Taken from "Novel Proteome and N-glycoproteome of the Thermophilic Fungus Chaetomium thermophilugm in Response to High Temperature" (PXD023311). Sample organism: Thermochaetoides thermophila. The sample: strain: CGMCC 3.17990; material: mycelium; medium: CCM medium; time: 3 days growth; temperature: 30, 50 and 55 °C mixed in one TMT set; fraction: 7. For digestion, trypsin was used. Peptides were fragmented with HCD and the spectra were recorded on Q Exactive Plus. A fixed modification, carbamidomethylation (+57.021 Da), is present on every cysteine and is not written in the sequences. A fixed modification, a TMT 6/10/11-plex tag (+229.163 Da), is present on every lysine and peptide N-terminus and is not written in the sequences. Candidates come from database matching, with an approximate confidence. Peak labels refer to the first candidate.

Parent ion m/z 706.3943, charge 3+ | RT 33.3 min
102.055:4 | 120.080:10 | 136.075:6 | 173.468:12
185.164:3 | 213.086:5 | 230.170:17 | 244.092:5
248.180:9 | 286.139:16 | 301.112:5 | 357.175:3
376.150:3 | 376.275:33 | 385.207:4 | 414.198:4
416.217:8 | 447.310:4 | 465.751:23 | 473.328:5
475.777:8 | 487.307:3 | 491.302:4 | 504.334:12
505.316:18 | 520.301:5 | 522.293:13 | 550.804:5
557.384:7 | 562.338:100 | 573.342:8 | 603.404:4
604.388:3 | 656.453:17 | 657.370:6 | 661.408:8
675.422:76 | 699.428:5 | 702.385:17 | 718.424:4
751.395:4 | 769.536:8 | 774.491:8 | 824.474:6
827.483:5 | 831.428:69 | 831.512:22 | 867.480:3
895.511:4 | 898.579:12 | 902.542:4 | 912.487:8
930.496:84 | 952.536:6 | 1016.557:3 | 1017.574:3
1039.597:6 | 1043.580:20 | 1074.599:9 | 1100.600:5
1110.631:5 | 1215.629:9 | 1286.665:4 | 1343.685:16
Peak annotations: 376.275 [y1] | 505.316 [y2] | 562.338 [y3] | 675.422 [y4] | 774.491 [y5] | 831.512 [y6] | 902.542 [y7] | 1017.574 [y8] | 1074.599 [y9] | 573.342 [b3] | 702.385 [b4] | 831.428 [b5] | 930.496 [b6] | 1043.580 [b7] | 1100.600 [b8] | 1215.629 [b9] | 1286.665 [b10] | 1343.685 [b11] | 487.307 [y2-H2O] | 912.487 [b6-H2O] | 244.092 [internal GDA] | 286.139 [internal LGD] | 301.112 [internal GDAG] | 357.175 [internal LGDA] | 385.207 [internal VLGD] | 102.055 [imm(E)] | 230.170 [tag ion]
Best match: ETLEEVLGDAGVIGEK (prob. 99%)
Mods: only the fixed ones | Molecular formula: C87[13C]8H159N19[15N]2O32 | Calculated monoisotopic mass: 2116.1669 Da | Precursor error: -2.8 ppm | Intensity explained: 69% | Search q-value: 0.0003 | Protein's organism: Chaetomium thermophilum